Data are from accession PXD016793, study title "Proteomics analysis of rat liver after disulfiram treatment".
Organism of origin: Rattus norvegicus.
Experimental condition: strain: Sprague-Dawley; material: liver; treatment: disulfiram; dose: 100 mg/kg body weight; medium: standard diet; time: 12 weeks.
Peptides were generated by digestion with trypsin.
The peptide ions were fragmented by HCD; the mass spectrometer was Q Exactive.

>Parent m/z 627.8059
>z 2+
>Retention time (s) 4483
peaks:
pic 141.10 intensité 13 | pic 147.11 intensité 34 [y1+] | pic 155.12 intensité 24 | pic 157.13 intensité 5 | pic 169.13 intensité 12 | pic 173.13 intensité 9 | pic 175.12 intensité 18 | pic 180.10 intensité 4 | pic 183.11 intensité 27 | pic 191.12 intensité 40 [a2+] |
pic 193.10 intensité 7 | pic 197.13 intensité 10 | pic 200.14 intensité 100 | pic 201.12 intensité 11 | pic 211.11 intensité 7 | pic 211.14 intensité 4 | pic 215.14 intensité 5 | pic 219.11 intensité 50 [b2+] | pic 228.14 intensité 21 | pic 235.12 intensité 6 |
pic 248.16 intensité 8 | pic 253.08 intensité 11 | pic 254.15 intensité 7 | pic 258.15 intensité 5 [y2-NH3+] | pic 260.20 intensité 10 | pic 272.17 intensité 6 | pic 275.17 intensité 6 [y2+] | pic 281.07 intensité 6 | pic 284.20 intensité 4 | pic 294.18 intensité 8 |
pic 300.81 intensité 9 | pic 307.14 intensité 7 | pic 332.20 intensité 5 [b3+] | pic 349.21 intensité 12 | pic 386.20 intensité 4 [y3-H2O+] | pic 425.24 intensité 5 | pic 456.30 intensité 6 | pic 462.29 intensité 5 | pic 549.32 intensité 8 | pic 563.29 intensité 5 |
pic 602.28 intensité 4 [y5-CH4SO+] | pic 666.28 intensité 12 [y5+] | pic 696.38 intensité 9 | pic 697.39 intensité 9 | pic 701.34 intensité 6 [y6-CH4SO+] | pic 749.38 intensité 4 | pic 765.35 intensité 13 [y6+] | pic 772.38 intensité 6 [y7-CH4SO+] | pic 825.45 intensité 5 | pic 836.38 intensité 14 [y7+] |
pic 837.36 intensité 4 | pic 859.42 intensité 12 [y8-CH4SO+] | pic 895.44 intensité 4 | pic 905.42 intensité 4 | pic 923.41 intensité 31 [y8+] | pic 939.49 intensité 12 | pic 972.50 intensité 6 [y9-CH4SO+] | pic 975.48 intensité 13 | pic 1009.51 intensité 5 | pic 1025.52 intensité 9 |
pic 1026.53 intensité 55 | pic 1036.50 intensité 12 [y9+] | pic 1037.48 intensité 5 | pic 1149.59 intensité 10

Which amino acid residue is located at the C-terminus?
Lysine (K)

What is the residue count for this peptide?
Number of residues: 11.

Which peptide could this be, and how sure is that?
FALSAVDM[Oxidation]EQK (0.99)

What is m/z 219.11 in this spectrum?
The peak at m/z 219.11 comes from b2+, that is, the first 2 residues (FA), charge 1+.

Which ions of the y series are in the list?
y1, y2, y5, y6, y7, y8 and y9.